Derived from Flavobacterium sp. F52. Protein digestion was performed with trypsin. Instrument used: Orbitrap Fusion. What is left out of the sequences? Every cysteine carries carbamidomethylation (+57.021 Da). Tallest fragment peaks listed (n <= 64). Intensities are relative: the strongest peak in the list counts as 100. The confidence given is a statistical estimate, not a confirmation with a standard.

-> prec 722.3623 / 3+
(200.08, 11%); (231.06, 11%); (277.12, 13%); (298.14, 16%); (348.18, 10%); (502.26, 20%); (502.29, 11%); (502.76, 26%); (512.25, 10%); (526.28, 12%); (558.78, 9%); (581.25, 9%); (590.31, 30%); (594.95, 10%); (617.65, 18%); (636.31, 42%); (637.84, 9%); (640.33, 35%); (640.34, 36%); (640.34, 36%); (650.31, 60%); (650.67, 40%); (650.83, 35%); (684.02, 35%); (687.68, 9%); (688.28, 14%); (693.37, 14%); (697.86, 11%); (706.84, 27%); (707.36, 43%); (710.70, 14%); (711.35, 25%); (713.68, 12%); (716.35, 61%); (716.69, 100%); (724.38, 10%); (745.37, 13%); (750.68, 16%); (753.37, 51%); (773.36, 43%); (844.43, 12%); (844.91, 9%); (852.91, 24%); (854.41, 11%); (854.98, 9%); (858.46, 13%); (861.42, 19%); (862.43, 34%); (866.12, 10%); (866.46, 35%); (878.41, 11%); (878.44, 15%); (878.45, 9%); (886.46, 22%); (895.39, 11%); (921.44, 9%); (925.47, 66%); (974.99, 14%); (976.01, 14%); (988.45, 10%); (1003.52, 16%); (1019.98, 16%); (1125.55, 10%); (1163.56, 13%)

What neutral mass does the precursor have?
The m/z less the proton mass (1.00728), all multiplied by 3, is 2164.065 Da.

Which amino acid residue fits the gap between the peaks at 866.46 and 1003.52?
For a gap of 137.06, the match is histidine (H), with residue mass 137.06.

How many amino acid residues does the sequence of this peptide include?
Residues: 19.

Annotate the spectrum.
precursor-NH3^3 at 716.69 | y_16^2 at 925.47 | precursor-H2O^3 at 716.35 | b_11^2 at 650.31 | y_7 at 753.37 | b_7 at 773.36 | y_18^3 at 684.02 | y_8 at 866.46 | y_6 at 590.31 | b_14^2 at 852.91 | b_8 at 886.46 | y_9^2 at 502.26 | y_15^2 at 861.42 | y_9 at 1003.52 | int FE at 277.12 | a_8 at 858.46 | a_7 at 745.37 | int DD at 231.06 | y_4 at 348.18

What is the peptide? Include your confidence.
DTVKDDVIFEHLYELSGGK
Certainty: 99%
Could also be: none